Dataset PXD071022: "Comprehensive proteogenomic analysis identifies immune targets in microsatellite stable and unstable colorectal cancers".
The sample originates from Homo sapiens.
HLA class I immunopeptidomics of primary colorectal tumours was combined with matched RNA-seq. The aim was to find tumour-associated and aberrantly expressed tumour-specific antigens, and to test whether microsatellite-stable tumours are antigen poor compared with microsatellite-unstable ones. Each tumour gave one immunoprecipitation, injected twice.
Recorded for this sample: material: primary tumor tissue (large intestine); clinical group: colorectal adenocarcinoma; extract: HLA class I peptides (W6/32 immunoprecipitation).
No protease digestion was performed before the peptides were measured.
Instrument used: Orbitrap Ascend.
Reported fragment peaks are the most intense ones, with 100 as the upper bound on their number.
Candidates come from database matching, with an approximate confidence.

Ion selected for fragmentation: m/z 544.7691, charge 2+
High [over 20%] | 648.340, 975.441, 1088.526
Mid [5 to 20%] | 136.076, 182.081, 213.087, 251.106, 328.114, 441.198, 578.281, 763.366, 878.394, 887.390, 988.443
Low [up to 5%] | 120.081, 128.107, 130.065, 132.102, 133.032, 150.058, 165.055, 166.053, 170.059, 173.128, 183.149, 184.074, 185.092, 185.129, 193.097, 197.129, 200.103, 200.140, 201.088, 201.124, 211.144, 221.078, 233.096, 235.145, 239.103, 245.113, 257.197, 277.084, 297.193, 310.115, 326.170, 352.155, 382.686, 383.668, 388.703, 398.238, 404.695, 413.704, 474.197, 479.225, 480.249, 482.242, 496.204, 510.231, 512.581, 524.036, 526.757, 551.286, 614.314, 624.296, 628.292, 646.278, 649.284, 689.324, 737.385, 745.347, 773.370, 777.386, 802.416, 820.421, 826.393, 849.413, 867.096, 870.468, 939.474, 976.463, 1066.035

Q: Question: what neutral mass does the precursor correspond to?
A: 1087.524 Da, i.e. (m/z − 1.00728) × 2.

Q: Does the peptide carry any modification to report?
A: Modifications to report: none.

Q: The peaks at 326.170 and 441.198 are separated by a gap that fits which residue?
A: The spacing comes out at 115.028. That corresponds to aspartate (D), residue mass 115.027.

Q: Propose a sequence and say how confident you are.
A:
- LPDDPAKTTM - 99%

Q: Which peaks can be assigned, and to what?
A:
975.441 y9
1088.526 precursor
648.340 y6
878.394 y8
328.114 int(PDD)
441.198 b4
213.087 int(PD)
763.366 y7
251.106 y2
297.193 int(PAK)
150.058 y1
185.092 int(PD-CO)
183.149 a2
480.249 y4
737.385 b7
624.296 int(PDDPAK)
496.204 int(PDDPA)
211.144 b2
326.170 b3
479.225 y9-H2O^2
551.286 y5
939.474 b9
398.238 int(PAKT)
200.140 int(AK)
820.421 b8-H2O
352.155 y3
233.096 y2-H2O